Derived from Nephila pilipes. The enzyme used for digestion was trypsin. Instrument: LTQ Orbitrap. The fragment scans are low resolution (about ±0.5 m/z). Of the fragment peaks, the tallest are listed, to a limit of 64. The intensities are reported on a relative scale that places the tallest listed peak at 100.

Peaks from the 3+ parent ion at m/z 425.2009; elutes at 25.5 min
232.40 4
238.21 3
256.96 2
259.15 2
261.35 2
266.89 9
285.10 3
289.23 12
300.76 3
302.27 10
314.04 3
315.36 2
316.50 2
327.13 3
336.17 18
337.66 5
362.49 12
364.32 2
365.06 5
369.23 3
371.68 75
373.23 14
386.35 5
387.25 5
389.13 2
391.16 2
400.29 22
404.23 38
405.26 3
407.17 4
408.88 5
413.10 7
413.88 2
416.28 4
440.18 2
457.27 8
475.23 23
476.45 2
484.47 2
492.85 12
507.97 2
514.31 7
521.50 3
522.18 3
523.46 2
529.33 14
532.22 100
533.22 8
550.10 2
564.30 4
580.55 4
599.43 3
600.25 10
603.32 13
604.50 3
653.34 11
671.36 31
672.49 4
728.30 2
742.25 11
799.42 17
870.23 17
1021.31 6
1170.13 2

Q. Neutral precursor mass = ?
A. Neutral mass = 3 × (m/z − 1.00728) = 1272.581 Da.

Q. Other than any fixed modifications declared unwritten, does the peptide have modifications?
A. Nope.

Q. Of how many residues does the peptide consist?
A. It has 17 residues.

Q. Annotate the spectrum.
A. 238.21 -> y5++, 259.15 -> b4, 266.89 -> y6++, 289.23 -> y3, 300.76 -> b9++, 302.27 -> y7++, 336.17 -> b10++, 337.66 -> y8++, 369.23 -> b6-H2O, 371.68 -> b11++, 373.23 -> y9++, 404.23 -> y4, 405.26 -> y4 isotope, 408.88 -> y10++, 440.18 -> b7-H2O, 457.27 -> y5-H2O, 475.23 -> y5, 514.31 -> y6-H2O, 529.33 -> b8, 532.22 -> y6, 533.22 -> y6 isotope, 580.55 -> y15++, 600.25 -> b9, 603.32 -> y7, 604.50 -> y7 isotope, 653.34 -> b10-H2O, 671.36 -> b10, 672.49 -> b10 isotope, 742.25 -> b11, 799.42 -> b12

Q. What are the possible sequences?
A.
1) GGGSGAAAAAAGADGGR (prob. 99%)

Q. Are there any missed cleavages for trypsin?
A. None.

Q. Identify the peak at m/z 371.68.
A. m/z 371.68 represents b11++, namely the first 11 residues (GGGSGAAAAAA), charge 2+.

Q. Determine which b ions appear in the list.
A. b4, b8, b9, b10, b11 and b12.

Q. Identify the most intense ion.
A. At m/z 532.22 the ion is y6, which denotes the last 6 residues (GADGGR), charge 1+.